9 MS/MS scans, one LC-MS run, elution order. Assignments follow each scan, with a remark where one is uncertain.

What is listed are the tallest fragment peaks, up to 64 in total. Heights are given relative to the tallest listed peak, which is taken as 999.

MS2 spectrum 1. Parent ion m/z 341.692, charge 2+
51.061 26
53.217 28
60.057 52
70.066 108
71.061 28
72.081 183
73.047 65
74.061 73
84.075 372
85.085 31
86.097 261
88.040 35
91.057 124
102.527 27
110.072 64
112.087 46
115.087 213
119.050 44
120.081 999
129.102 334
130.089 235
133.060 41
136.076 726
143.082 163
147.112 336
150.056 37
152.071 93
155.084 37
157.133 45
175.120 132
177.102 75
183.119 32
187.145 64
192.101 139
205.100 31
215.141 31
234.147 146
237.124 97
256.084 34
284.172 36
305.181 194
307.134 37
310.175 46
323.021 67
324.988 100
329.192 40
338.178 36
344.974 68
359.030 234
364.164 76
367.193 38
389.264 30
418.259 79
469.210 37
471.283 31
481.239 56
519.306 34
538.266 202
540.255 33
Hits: no confident match
Measured neutral mass: 681.369 Da

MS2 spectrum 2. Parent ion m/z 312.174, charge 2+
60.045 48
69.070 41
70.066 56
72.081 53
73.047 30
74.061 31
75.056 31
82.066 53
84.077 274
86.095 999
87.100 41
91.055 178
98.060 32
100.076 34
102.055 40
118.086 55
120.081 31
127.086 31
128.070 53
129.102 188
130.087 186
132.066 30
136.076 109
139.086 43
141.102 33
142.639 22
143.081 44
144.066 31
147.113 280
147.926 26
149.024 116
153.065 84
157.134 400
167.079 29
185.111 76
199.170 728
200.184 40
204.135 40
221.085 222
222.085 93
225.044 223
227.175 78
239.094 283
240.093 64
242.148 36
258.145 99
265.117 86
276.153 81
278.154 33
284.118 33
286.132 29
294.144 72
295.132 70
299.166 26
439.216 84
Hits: no confident match
Measured neutral mass: 622.333 Da

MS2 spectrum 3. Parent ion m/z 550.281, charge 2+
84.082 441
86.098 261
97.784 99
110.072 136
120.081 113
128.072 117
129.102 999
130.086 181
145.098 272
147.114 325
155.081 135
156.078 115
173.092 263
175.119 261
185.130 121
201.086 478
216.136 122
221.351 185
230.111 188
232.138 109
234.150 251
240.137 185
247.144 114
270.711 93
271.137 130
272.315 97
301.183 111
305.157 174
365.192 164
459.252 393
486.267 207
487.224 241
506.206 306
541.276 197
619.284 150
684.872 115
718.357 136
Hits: unknown
Measured neutral mass: 1098.547 Da

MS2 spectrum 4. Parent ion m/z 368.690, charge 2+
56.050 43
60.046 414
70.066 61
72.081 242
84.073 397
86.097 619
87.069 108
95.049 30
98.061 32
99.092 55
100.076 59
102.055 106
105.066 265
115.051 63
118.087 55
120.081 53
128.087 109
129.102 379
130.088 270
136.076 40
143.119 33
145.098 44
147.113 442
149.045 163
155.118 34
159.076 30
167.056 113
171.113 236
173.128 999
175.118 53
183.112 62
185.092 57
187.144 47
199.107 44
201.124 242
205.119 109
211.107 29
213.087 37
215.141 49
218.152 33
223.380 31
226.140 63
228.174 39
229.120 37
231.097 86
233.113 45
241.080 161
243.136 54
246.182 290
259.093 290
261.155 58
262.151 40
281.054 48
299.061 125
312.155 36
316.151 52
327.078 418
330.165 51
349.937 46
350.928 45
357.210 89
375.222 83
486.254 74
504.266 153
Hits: no reliable match
Measured neutral mass: 735.365 Da

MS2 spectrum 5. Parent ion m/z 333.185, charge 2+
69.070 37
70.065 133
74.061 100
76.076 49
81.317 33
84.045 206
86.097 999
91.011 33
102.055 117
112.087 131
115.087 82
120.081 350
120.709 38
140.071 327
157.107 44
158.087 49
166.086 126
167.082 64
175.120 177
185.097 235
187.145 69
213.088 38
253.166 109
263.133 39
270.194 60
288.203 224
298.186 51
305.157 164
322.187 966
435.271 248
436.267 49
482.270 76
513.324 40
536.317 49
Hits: not identified
Measured neutral mass: 664.355 Da

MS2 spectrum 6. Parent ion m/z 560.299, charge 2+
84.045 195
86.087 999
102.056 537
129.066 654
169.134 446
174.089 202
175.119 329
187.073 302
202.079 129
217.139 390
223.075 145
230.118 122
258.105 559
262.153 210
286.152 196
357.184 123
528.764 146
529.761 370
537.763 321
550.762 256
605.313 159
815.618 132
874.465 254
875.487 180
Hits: unidentified
Measured neutral mass: 1118.583 Da

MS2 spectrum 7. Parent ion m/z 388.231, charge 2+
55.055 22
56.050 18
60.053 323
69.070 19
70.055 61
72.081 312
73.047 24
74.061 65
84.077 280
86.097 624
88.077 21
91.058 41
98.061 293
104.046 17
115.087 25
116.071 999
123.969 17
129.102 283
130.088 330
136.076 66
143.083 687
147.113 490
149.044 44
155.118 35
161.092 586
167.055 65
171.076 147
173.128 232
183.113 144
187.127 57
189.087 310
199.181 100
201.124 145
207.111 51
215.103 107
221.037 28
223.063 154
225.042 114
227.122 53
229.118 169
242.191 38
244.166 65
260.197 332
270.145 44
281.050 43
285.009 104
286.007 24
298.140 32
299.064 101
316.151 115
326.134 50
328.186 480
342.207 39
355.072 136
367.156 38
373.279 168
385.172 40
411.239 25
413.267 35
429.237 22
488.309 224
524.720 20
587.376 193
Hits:
  STVDLIK 90%
Cleavages seen: 5 of 6
Measured neutral mass: 774.447 Da
Fragment assignments:
- 72.081: imm(V)
- 74.061: imm(T)
- 86.097: imm(L/I)
- 129.102: y1-H2O
- 130.088: y1-NH3
- 147.113: y1
- 161.092: a2
- 171.076: b2-H2O
- 189.087: b2
- 260.197: y2
- 270.145: b3-H2O
- 298.140: int. TVD-H2O
- 316.151: int. TVD
- 328.186: int. VDL
- 373.279: y3
- 385.172: b4-H2O
- 429.237: int. TVDL
- 488.309: y4
- 587.376: y5

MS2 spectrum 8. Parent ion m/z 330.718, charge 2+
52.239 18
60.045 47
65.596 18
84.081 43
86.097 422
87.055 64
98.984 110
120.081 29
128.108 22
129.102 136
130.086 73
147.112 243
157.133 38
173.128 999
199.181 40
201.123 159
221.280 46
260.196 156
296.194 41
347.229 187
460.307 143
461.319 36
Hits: not identified
Measured neutral mass: 659.421 Da

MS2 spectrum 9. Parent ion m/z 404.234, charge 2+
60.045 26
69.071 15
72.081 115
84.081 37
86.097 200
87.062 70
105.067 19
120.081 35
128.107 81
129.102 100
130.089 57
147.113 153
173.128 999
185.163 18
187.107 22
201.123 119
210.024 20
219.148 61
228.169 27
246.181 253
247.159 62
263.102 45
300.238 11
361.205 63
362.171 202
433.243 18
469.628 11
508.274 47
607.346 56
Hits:
  SIVFDVK 90%
Cleavages seen: 5 of 6
Measured neutral mass: 806.453 Da
Fragment assignments:
- 60.045: a1
- 72.081: imm(V)
- 84.081: imm(K-NH3)
- 86.097: imm(L/I)
- 120.081: imm(F)
- 129.102: y1-H2O
- 147.113: y1
- 173.128: a2
- 201.123: b2
- 228.169: y2-H2O
- 246.181: y2
- 263.102: int. FD
- 361.205: y3
- 362.171: int. VFD
- 508.274: y4
- 607.346: y5

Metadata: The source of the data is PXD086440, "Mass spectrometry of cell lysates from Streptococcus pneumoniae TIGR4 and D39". Species in the dataset: Streptococcus pneumoniae TIGR4 and Streptococcus pneumoniae D39. Conditions of this sample: strain: TIGR4; genotype: wild type; material: cell lysate; extract: size-exclusion fractions 4-5, >10 kDa, SDS-PAGE band. The sample was digested using trypsin. The experiment used Q Exactive HF as its mass spectrometer.